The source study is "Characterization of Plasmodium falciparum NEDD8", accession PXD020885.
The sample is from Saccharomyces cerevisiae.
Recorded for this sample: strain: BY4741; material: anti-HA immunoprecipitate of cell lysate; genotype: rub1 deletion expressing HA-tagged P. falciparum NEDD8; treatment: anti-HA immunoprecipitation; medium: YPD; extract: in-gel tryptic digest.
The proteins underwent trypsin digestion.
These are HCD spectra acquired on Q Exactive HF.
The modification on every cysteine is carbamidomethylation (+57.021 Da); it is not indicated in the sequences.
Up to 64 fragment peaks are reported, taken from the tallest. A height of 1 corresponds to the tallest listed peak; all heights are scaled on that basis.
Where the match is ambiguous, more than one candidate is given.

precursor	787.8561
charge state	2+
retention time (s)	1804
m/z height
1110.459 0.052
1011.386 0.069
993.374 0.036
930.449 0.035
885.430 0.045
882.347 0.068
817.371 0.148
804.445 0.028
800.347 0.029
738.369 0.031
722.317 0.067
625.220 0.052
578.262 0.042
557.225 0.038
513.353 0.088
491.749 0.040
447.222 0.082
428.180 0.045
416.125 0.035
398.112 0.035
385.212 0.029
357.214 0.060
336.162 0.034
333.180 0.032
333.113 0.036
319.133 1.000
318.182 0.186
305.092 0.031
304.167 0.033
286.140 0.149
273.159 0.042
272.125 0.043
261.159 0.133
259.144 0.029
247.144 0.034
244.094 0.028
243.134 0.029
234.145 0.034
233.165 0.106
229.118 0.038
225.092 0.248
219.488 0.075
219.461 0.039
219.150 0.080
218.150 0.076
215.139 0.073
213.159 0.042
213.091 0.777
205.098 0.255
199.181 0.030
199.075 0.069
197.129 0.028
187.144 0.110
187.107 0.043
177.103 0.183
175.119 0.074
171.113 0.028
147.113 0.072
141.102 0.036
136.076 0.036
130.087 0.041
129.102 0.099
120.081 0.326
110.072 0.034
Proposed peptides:
1. GFLFVECGSMNDAK [0.99]
Modifications: only the fixed ones | Formula: C68H103N17O22S2 | Explained intensity: 28% | From protein: Eukaryotic translation initiation factor 3 subunit B (PRT1, P06103) | Protein positions: 125-138 | Neutral mass: 1573.698 Da
Annotation: 120.081 = immonium F, 129.102 = y1-18, 130.087 = y1-17, 147.113 = y1, 177.103 = a2, 205.098 = b2, 218.150 = y2, 305.092 = internal-CGS, 318.182 = b3, 333.180 = y3, 447.222 = y4, 578.262 = y5, 722.317 = y7, 882.347 = y8, 993.374 = y9-18, 1011.386 = y9, 1110.459 = y10